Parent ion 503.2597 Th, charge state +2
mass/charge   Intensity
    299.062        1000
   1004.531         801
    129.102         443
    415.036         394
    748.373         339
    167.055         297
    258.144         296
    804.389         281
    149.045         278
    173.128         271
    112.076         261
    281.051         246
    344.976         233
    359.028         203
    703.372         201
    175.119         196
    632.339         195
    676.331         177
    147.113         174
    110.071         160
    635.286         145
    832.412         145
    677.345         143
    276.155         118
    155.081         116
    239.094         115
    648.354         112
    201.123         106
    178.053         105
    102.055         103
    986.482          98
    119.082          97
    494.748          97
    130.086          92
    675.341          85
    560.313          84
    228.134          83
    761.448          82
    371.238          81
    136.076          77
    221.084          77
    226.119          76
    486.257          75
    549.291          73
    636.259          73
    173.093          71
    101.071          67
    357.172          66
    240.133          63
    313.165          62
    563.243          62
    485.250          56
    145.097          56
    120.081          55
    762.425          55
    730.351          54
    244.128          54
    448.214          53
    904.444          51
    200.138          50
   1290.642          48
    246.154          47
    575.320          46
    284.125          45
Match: TK[+27.9949]LTEEEK
Match confidence: less likely, 35%
Marked peaks: y1-H2O (129.102), y6 (748.373), b2 (258.144), y1 (147.113), y5 (635.286), y2 (276.155), E immonium (102.055), p-NH3 2+ (494.748), y1-NH3 (130.086), b6-NH3 2+ (357.172), b2-H2O (240.133)

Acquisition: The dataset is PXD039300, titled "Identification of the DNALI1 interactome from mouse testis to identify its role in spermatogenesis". The sample under study is from Mus musculus. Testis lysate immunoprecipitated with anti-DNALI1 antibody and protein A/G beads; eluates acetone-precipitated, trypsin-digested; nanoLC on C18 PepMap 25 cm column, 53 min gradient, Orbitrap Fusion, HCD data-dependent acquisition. Sample details: material: testis; genotype: wild type; treatment: anti-DNALI1 immunoprecipitation; extract: anti-DNALI1 immunoprecipitate; method: Orbitrap Fusion HCD DDA. The digestion used trypsin. The software merged each recognised isotope cluster into one peak at charge 1.